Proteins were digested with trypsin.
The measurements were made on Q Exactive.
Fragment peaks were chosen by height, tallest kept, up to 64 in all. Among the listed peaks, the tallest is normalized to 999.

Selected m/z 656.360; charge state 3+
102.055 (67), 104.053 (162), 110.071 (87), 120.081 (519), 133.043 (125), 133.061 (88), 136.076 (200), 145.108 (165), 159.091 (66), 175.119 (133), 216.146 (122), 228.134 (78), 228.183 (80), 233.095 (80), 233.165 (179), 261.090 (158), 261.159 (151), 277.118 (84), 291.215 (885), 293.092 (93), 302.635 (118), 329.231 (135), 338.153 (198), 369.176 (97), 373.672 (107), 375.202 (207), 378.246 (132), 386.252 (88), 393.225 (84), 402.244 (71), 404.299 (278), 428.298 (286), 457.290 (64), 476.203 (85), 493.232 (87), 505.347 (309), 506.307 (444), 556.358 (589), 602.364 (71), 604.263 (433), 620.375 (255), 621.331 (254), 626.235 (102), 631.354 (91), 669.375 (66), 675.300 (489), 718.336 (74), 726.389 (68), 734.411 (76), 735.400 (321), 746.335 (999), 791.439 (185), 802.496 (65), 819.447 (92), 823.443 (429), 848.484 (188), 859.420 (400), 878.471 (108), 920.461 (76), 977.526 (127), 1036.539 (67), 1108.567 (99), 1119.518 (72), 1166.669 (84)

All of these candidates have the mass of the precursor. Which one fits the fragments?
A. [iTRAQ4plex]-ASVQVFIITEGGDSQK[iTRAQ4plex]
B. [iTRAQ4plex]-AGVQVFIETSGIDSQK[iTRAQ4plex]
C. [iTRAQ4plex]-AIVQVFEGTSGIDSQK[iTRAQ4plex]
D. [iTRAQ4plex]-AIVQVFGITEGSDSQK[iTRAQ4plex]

Answer C: [iTRAQ4plex]-AIVQVFEGTSGIDSQK[iTRAQ4plex].

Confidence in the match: high, 99%
Peak identities: y1 (291.215); b4 (556.358); Imm-F (120.081); y3 (506.307); b3 (428.298); y4 (621.331); QVF internal (375.202); y6 (791.439); cleaved tag (145.108); b2 (329.231); b1 (216.146); y7 (878.471); y5 (734.411); y2-NH3 (402.244); Imm-E (102.055); y9 (1036.539); b6 (802.496)